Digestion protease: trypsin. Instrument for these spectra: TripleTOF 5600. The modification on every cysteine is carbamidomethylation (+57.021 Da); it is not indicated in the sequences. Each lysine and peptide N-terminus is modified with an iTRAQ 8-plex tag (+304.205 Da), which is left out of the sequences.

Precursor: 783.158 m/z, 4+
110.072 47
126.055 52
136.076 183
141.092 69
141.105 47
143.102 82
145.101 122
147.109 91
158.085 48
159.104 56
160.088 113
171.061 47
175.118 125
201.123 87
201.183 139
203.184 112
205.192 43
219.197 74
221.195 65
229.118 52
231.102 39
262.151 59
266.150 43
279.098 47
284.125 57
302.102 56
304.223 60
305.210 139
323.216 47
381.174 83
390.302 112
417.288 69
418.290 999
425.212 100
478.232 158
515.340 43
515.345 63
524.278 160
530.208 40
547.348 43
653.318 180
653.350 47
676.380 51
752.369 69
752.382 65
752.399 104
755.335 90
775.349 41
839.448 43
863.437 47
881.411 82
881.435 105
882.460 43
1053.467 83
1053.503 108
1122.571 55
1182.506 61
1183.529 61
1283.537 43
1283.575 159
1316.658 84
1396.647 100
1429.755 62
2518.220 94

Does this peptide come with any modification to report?
Negative.

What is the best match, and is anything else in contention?
LPPPADYNKEITEGDEVEVYSR
Conf.: 99%

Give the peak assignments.
b1 = 418.290, Imm-Y = 136.076, y5 = 653.318, y4 = 524.278, y11 = 1283.575, whole tag = 305.210, y1 = 175.118, a1 = 390.302, y7 = 881.435, y6 = 752.399, y12 = 1396.647, y3 = 425.212, y19 = 2518.220, int EV-CO = 201.123, int PPAD = 381.174, y9 = 1053.467, b2 = 515.345, y10 = 1182.506, y2 = 262.151, int PAD = 284.125, int EV = 229.118, int DY = 279.098, y14^3 = 653.350, y7-H2O = 863.437, int NK = 547.348, int YNKE = 839.448, int PPA = 266.150

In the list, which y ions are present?
y1, y2, y3, y4, y5, y6, y7, y9, y10, y11, y12, y14 and y19.

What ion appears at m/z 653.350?
The m/z 653.350 peak is y14^3, meaning the last 14 residues (KEITEGDEVEVYSR), charge 3+.

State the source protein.
RNA-binding protein FXR2 (Fxr2, Q9WVR4), residues 59 to 80.